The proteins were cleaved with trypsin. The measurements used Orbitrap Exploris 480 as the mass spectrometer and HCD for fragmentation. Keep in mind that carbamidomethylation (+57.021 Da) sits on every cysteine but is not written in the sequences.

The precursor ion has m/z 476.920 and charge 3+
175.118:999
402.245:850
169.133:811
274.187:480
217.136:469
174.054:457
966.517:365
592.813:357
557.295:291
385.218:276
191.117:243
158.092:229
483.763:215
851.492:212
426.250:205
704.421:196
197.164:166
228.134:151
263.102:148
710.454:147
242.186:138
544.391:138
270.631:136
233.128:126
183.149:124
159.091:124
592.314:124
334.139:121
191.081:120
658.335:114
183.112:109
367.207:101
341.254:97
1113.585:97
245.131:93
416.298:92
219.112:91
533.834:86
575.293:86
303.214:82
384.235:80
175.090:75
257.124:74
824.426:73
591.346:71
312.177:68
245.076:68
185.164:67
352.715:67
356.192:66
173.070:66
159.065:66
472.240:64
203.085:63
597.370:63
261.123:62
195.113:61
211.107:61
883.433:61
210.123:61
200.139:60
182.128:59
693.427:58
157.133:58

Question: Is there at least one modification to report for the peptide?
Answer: None.

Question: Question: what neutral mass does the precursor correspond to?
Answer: 1427.738 Da, found by subtracting 1.00728 from the m/z and multiplying the difference by 3.

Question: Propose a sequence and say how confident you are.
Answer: LMAFDFCKIKR
Estimated confidence: near certain

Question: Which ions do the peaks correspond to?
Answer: 158.092 y1-NH3, 175.118 y1, 200.139 y3-NH3(2+), 217.136 a2, 245.131 b2, 303.214 y2, 334.139 internal AFD, 352.715 y5(2+), 416.298 y3, 426.250 y6(2+), 483.763 y7(2+), 544.391 y4, 557.295 y8(2+), 592.813 y9(2+), 658.335 y10(2+), 704.421 y5, 851.492 y6, 966.517 y7, 1113.585 y8

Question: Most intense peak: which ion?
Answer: Peak m/z 175.118 -> y1: the last residue (R), charge 1+.

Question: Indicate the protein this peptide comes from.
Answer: Clathrin assembly protein AP180 (AP180, Q9U6M6, Doryteuthis pealeii), residues 160 to 170.